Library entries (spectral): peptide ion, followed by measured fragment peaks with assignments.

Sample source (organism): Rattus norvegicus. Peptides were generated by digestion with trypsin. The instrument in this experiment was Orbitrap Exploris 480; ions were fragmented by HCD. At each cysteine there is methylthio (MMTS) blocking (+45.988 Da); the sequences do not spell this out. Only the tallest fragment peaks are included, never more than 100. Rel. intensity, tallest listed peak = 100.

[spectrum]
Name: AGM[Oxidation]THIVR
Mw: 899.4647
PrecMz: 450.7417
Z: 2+
m/e,norm. int.,Ion
110.071,51,immonium H
120.081,17,
129.066,11,b2
129.102,50,
130.087,16,
136.076,27,
139.426,7,
143.119,6,
147.113,22,
157.134,12,
158.092,8,y1-NH3
159.509,6,
166.049,6,
175.118,41,y1
181.061,22,
199.072,13,
212.102,9,b3-CH4SO
216.098,44,
234.142,10,
235.120,8,
262.669,11,y4 2+
274.189,20,y2
276.102,7,b3
282.668,11,
286.141,24,
303.167,25,
313.192,22,y5 2+
332.695,6,
354.713,15,y6-CH4SO 2+
362.204,11,
377.707,9,y6-H2O 2+
383.223,44,y7-CH4SO 2+
386.712,14,y6 2+
387.272,19,y3
391.182,8,
406.220,8,y7-H2O 2+
409.736,18,
411.214,8,
415.225,43,y7 2+
418.741,100,precursor-CH4SO 2+
441.736,9,precursor-H2O 2+
524.332,46,y4
542.268,7,
568.298,10,
568.796,10,
575.281,7,
618.324,8,
625.383,53,y5
626.372,10,
628.307,9,
640.348,7,
674.409,7,
690.375,10,
692.338,8,
720.328,12,
727.329,6,
787.364,9,
822.414,7,
Match confidence: 99%

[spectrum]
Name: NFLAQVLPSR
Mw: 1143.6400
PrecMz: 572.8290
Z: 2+
m/e,norm. int.,Ion
110.071,33,
120.081,46,immonium F
129.102,14,
130.065,7,
130.086,8,
136.076,34,
143.118,5,
147.113,13,
155.081,4,
157.134,4,internal LA-CO
159.092,35,
166.087,3,
169.134,4,
170.060,4,
171.113,8,
173.129,10,
175.087,5,
175.119,15,y1
178.087,4,
181.098,5,
183.149,4,
185.129,4,internal LA
185.166,7,internal VL-CO
187.145,4,
197.129,6,
199.108,4,
199.181,7,
200.104,3,internal AQ
200.142,3,
201.124,10,
213.160,6,internal VL
215.140,6,
217.100,7,
218.149,4,
223.108,52,
226.120,6,
227.175,3,
228.133,4,internal QV
229.119,4,
233.133,10,
233.165,8,internal FL-CO
234.124,70,a2
237.135,3,
244.167,4,
247.108,7,
251.103,7,
261.127,5,
261.160,6,internal FL
262.118,45,b2
262.152,4,y2
266.160,4,
272.168,5,
284.169,8,
288.204,5,
299.172,4,internal AQV
312.130,3,
313.188,4,internal LAQ
316.166,6,
342.176,8,y3-NH3
357.195,4,b3-H2O
358.177,7,b3-NH3
359.205,33,y3
360.198,12,
375.202,41,b3
438.715,7,
446.242,5,b4
458.754,4,
459.257,4,
466.188,3,
472.288,28,y4
479.265,5,
594.283,11,
618.336,3,
633.331,3,
643.866,6,
673.369,4,b6
682.384,6,y6-NH3
687.411,7,
693.903,5,
699.415,48,y6
699.562,3,
707.374,20,
724.390,3,
753.424,6,y7-NH3
770.451,100,y7
772.444,3,
780.420,3,
781.448,3,
786.486,17,
807.419,3,
845.469,6,
883.535,62,y8
893.451,25,
916.500,6,
918.501,5,
931.362,6,
1030.447,4,
1031.420,3,
1040.598,9,
1159.478,5,
Match confidence: 99%

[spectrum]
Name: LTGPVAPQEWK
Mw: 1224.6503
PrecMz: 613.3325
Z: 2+
m/e,norm. int.,Ion
120.081,6,
125.107,3,
127.086,12,
129.102,3,y1-H2O
130.086,3,y1-NH3
141.103,6,
142.123,8,
147.113,7,y1
152.108,3,
155.081,15,
155.117,2,
155.619,2,
159.091,3,immonium W
169.098,6,
169.134,13,
173.093,2,
175.119,3,
183.115,2,
185.092,3,
187.144,26,a2
197.128,13,b2-H2O
200.139,18,
201.123,3,
207.115,2,
213.087,9,
215.139,59,b2
226.118,2,
226.156,7,
234.144,2,
242.151,2,
243.134,86,
254.150,24,b3-H2O
255.146,2,
268.163,4,
271.544,2,
272.171,9,
280.168,2,
284.125,4,
284.162,2,
297.194,8,
311.171,2,
314.170,14,
325.185,10,internal GPVA
333.192,8,y2
352.866,2,
355.161,7,internal PQE
360.228,2,
369.216,3,b4
385.256,7,
426.240,3,
440.286,3,
447.718,2,
456.725,100,
462.236,5,y3
477.755,32,y8 2+
492.243,23,
506.265,10,y9 2+
506.773,3,
514.300,13,
531.268,2,
539.323,4,b6
539.775,2,
541.249,4,
549.268,3,
556.791,4,y10 2+
569.289,3,
590.300,3,y4
604.328,4,precursor-H2O 2+
629.326,11,
641.284,2,
687.346,89,y5
689.364,3,
700.361,25,
741.384,3,
758.384,54,y6
769.413,6,
792.409,3,
815.386,29,
827.419,3,
857.451,19,y7
865.436,3,
880.444,3,
912.442,92,
913.647,3,
914.455,3,
954.507,14,y8
983.481,45,
985.495,3,
998.513,16,
1008.456,2,
1011.525,37,y9
1094.518,4,
1112.558,14,
Match confidence: 99%

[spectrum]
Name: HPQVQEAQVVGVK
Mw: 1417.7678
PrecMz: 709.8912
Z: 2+
m/e,norm. int.,Ion
110.062,2,
110.071,16,immonium H
129.102,7,y1-H2O
130.086,3,y1-NH3
147.113,13,y1
194.814,1,
198.123,2,internal PQ-CO
205.204,1,
226.119,12,internal PQ
233.428,1,
235.090,2,
235.119,38,b2
246.181,4,y2
256.164,2,internal VVG
303.202,19,y3
325.186,5,internal PQV
345.166,9,b3-H2O
395.695,3,b7 2+
402.270,10,y4
450.725,3,b8-H2O 2+
459.722,6,b8 2+
462.244,2,b4
500.250,2,b9-H2O 2+
501.340,4,y5
509.260,5,b9 2+
558.794,2,b10 2+
578.296,2,b11-H2O 2+
583.826,2,y11-H2O 2+
587.301,3,b11 2+
590.299,1,b5
629.393,2,y6
632.847,5,y12-NH3 2+
641.361,39,y12 2+
692.372,15,
700.438,4,y7
700.885,100,precursor-H2O 2+
719.341,2,b6
781.387,2,
790.388,3,b7
829.475,5,y8
880.444,2,
900.438,6,b8-H2O
918.445,13,b8
940.508,3,y9-NH3
957.542,8,y9
999.496,4,b9-H2O
1017.511,8,b9
1056.607,15,y10
1098.572,5,b10-H2O
1116.583,5,b10
1155.584,6,b11-H2O
1167.641,5,y11-NH3
1168.626,2,
1173.591,7,b11
1184.671,17,y11
1185.653,9,
1254.648,2,b12-H2O
1272.668,3,b12
1273.670,3,b12 iso1
1281.714,10,y12
Match confidence: 99%

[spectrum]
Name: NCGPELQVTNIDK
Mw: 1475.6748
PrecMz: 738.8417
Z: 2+
m/e,norm. int.,Ion
110.071,14,
120.081,40,
129.102,26,y1-H2O
130.086,16,y1-NH3
136.076,7,
147.113,44,y1
171.112,6,
175.119,9,
183.149,18,
188.049,6,
201.124,6,
211.144,14,
215.102,7,
219.111,6,
223.083,15,
226.118,6,
227.104,6,
234.051,55,
236.052,12,a2
242.150,8,
243.106,7,
245.078,6,
251.078,62,
262.140,41,y2
264.047,15,b2
278.153,18,
328.187,13,
332.108,6,
353.124,11,
370.151,21,
381.120,27,
398.146,38,
399.141,6,
409.209,24,
461.152,18,
464.156,21,
480.246,33,
481.179,27,
482.168,36,
499.193,40,
522.221,12,
563.224,22,
572.808,24,
578.815,11,y10 2+
580.252,26,
581.239,18,
590.315,13,y5
591.287,6,
598.262,14,
609.287,15,
629.325,29,
652.274,14,
664.307,7,
669.296,18,
680.325,29,
681.841,10,
689.386,13,y6
712.317,6,
721.319,28,
729.374,6,
729.851,11,
730.328,87,precursor-NH3 2+
771.392,17,
780.333,12,
790.381,6,
791.361,13,
797.358,12,
800.423,6,y7-NH3
808.384,24,
809.377,11,
815.392,7,
817.445,17,y7
829.438,12,
842.413,7,
851.360,10,
868.393,6,
879.421,100,
904.468,9,
906.412,12,
930.506,29,
967.450,6,
971.457,9,
978.490,53,
980.411,11,
997.443,6,
1035.451,15,
1036.467,8,
1044.573,9,
1051.449,11,
1052.437,6,
1059.566,7,y9
1068.475,8,
1079.538,94,
1081.519,6,
1131.594,11,
1144.617,7,
1148.538,9,
1156.622,14,y10
1213.643,15,y11
1226.607,22,
Match confidence: 90%